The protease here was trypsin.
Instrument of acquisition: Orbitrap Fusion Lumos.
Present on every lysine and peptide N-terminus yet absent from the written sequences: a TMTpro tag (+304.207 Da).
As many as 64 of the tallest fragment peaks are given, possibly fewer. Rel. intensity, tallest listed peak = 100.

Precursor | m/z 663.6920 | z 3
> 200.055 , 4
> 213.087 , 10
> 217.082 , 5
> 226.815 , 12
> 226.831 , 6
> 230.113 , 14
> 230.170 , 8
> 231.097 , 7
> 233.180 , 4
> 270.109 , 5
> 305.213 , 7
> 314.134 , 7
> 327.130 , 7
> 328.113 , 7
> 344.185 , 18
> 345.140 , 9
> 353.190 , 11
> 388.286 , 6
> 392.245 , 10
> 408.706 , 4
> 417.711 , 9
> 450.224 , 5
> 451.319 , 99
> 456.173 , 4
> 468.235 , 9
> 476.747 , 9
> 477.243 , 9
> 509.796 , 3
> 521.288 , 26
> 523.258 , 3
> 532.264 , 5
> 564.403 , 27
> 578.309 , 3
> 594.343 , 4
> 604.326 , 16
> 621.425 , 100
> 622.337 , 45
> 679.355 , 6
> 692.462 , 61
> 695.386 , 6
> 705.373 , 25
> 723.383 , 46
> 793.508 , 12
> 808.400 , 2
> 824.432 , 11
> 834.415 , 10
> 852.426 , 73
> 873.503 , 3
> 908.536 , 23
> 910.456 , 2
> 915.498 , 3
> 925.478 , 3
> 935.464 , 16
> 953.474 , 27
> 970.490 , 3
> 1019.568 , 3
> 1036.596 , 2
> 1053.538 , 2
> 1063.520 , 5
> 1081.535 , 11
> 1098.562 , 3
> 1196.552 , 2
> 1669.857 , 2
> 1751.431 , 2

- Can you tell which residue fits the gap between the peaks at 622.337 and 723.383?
  The gap is 101.046, which matches threonine (T), residue mass 101.048.

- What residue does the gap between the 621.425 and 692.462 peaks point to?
  Delta = 71.037; match: alanine (A) (residue mass 71.037).

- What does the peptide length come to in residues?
  Residue count: 13.

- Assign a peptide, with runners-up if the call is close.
  SETTETQN[Deamidated]TAGLK
How sure: 0.99

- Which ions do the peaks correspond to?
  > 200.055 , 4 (?)
> 213.087 , 10 (int. ET-H2O)
> 217.082 , 5 (int. N[Deamidated]T)
> 226.815 , 12 (?)
> 226.831 , 6 (?)
> 230.113 , 14 (int. TQ)
> 230.170 , 8 (?)
> 231.097 , 7 (int. ET)
> 233.180 , 4 (?)
> 270.109 , 5 (?)
> 305.213 , 7 (cleaved tag)
> 314.134 , 7 (?)
> 327.130 , 7 (int. TQN[Deamidated]-H2O)
> 328.113 , 7 (?)
> 344.185 , 18 (?)
> 345.140 , 9 (int. TQN[Deamidated])
> 353.190 , 11 (?)
> 388.286 , 6 (?)
> 392.245 , 10 (b1)
> 408.706 , 4 (?)
> 417.711 , 9 (?)
> 450.224 , 5 (?)
> 451.319 , 99 (y1)
> 456.173 , 4 (?)
> 468.235 , 9 (?)
> 476.747 , 9 (?)
> 477.243 , 9 (?)
> 509.796 , 3 (y7-H2O²⁺)
> 521.288 , 26 (b2)
> 523.258 , 3 (?)
> 532.264 , 5 (?)
> 564.403 , 27 (y2)
> 578.309 , 3 (?)
> 594.343 , 4 (a3)
> 604.326 , 16 (b3-H2O)
> 621.425 , 100 (y3)
> 622.337 , 45 (b3)
> 679.355 , 6 (?)
> 692.462 , 61 (y4)
> 695.386 , 6 (a4)
> 705.373 , 25 (b4-H2O)
> 723.383 , 46 (b4)
> 793.508 , 12 (y5)
> 808.400 , 2 (?)
> 824.432 , 11 (a5)
> 834.415 , 10 (b5-H2O)
> 852.426 , 73 (b5)
> 873.503 , 3 (?)
> 908.536 , 23 (y6)
> 910.456 , 2 (?)
> 915.498 , 3 (?)
> 925.478 , 3 (a6)
> 935.464 , 16 (b6-H2O)
> 953.474 , 27 (b6)
> 970.490 , 3 (?)
> 1019.568 , 3 (y7-NH3)
> 1036.596 , 2 (y7)
> 1053.538 , 2 (a7)
> 1063.520 , 5 (b7-H2O)
> 1081.535 , 11 (b7)
> 1098.562 , 3 (?)
> 1196.552 , 2 (b8)
> 1669.857 , 2 (?)
> 1751.431 , 2 (?)

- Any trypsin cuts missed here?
  No missed cleavages.